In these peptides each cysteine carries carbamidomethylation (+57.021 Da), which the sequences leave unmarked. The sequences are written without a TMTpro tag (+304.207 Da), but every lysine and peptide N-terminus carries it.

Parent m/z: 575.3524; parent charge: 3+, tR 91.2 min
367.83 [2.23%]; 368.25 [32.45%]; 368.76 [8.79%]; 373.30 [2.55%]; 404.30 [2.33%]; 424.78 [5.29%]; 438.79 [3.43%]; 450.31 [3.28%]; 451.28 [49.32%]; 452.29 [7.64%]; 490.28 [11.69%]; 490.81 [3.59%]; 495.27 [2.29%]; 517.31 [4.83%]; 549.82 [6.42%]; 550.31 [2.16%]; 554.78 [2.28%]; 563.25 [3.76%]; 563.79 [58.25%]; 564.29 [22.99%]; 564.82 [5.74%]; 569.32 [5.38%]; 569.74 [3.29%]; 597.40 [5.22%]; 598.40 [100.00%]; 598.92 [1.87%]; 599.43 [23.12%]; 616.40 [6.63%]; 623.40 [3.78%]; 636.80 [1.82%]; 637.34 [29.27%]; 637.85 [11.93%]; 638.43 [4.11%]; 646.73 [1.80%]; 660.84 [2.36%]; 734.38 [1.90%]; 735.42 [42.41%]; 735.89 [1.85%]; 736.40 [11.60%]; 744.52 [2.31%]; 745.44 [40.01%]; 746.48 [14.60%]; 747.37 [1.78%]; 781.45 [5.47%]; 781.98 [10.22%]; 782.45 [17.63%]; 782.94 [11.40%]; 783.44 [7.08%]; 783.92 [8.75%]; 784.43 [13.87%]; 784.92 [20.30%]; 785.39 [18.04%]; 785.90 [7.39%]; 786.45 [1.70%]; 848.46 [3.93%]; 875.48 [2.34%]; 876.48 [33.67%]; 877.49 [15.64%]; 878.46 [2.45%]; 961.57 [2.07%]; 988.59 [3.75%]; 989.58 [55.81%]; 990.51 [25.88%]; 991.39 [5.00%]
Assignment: VIVEMIHFK
Posterior probability: 99%
Molecular formula: C69[13C]14H136N14[15N]4O18S | Bonds covered: 8 of 8 | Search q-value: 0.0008 | From protein: Stanniocalcin-2 (STC2, F6WDI3) | Position in protein: 155-163 | Species: Macaca mulatta | Precursor neutral mass: 1723.035 Da
Annotation: {"368.25": "y3 2+", "373.30": "b4 2+", "404.30": "b1", "424.78": "y4 2+", "438.79": "b5 2+", "451.28": "y1", "452.29": "y1 isotope", "490.28": "y5 2+", "495.27": "b6 2+", "517.31": "b2", "563.79": "b7 2+", "598.40": "y2", "616.40": "b3", "637.34": "b8 2+", "660.84": "y8 2+", "735.42": "y3", "745.44": "b4", "746.48": "b4 isotope", "848.46": "y4", "876.48": "b5", "877.49": "b5 isotope", "989.58": "b6", "990.51": "b6 isotope"}

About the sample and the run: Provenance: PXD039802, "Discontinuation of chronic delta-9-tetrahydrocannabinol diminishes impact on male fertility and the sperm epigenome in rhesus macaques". Sample from Macaca mulatta. The sample: run type: fraction series; material: seminal fluid; mixed conditions: pre-THC, moderate THC, heavy THC and post-discontinuation samples plus pooled reference. Digested with trypsin. The spectra were recorded on Orbitrap Fusion. Fragment m/z values are accurate only to about 0.5.